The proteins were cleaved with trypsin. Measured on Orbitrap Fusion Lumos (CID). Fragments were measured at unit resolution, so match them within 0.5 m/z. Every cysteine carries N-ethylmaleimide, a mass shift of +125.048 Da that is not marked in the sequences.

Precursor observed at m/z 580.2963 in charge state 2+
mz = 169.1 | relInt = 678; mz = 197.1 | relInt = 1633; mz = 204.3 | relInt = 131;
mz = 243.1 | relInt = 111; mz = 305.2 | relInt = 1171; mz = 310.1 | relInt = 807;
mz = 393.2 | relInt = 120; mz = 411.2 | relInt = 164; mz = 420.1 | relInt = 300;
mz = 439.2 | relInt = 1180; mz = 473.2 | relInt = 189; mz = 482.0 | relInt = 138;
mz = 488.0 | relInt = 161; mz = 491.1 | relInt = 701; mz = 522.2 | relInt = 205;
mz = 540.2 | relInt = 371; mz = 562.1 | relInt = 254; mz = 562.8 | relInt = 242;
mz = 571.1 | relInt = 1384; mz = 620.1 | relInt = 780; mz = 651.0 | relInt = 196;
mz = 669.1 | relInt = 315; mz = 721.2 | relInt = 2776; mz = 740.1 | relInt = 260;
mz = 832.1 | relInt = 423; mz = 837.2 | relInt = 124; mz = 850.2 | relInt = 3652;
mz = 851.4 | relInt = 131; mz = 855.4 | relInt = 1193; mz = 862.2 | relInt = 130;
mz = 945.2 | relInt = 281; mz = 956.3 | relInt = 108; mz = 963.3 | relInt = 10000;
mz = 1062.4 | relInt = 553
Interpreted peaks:
y3: 305.2
y4: 420.1
y5: 491.1
y6: 620.1
y7: 721.2
y8: 850.2
y9: 963.3
y10: 1062.4
b2: 197.1
b3: 310.1
b4: 439.2
b5: 540.2
b6: 669.1
b8: 855.4
y8-18: 832.1
y9-18: 945.2
b5-18: 522.2
a2: 169.1
precursor-18^2: 571.1
y8 M+1: 851.4
Proposed peptide: PVIETEADTGK
Probability: 99%
Mass error: +1.0 ppm | Cleavages seen: 8 of 10 | Precursor neutral mass: 1158.578 Da | Stretches of unproven order: T9-K11